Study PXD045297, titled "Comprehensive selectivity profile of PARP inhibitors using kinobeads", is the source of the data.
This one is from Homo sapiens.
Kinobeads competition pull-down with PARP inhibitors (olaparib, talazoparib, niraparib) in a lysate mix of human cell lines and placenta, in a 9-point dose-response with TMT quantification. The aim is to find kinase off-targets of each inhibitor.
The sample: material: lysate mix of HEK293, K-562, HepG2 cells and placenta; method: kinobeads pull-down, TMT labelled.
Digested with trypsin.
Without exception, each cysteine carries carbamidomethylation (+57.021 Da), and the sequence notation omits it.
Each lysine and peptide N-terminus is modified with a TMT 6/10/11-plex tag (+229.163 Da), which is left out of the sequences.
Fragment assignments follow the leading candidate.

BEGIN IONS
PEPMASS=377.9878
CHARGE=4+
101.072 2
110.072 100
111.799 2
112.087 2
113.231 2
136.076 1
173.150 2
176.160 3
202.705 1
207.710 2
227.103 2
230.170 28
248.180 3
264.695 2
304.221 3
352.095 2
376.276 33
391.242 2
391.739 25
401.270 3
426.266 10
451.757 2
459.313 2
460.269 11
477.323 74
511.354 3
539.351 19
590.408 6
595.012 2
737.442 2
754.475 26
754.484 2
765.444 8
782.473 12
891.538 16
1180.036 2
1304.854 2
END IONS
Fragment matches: 376.276 = y1 +K; 477.323 = y2 +T; 590.408 = y3 +I; 782.473 = b5; 391.739 = b5++; 460.269 = b6++ +H; 459.313 = y2-H2O; 426.266 = b2-NH3; 539.351 = b3-NH3; 765.444 = b5-NH3; 451.757 = b6-NH3++; 754.475 = a5; 227.103 = internal PE; 110.072 = Imm-H; 112.087 = Imm-R-NH3; 230.170 = whole tag
Peptide candidates:
1) GRLPEHITK (prob. 95%)
PTMs: only the fixed ones; Formula: C62[13C]8H119N17[15N]2O17; Explained intensity: 86%; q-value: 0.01; Species: Homo sapiens